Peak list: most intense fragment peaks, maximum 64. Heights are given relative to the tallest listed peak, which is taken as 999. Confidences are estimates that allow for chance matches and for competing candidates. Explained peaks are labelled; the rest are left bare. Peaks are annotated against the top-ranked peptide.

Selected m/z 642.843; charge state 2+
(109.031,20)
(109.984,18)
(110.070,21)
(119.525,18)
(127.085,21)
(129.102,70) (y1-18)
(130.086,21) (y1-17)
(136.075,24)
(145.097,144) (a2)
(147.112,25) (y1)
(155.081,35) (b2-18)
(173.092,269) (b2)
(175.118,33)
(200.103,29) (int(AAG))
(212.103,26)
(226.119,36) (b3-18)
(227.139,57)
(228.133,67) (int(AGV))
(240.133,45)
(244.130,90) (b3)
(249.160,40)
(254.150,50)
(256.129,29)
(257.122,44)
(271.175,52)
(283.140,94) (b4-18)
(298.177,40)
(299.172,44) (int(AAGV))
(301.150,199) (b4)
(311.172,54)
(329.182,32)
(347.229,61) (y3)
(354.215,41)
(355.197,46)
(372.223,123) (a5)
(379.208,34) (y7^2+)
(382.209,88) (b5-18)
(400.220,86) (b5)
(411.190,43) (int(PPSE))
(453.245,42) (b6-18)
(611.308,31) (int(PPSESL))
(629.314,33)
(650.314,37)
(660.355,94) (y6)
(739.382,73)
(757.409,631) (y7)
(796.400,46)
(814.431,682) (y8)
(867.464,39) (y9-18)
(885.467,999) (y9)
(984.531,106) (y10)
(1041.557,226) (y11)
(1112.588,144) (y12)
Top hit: TAAGVAGPPSESLK
Posterior probability: 99%
Mods: none
Elemental formula: C55H93N15O20
Theoretical neutral mass: 1283.6721 Da
Backbone bonds with an ion: 9 of 13
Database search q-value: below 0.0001
Source protein: GYF domain-containing protein (TGME49_298610, A0A125YK80)

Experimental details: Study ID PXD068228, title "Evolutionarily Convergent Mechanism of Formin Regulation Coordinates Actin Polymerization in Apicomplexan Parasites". Sample: Toxoplasma gondii ME49. Experimental condition: strain: ME49; extract: in-gel tryptic digest. The proteins underwent trypsin digestion. The experiment used Orbitrap Eclipse as its mass spectrometer.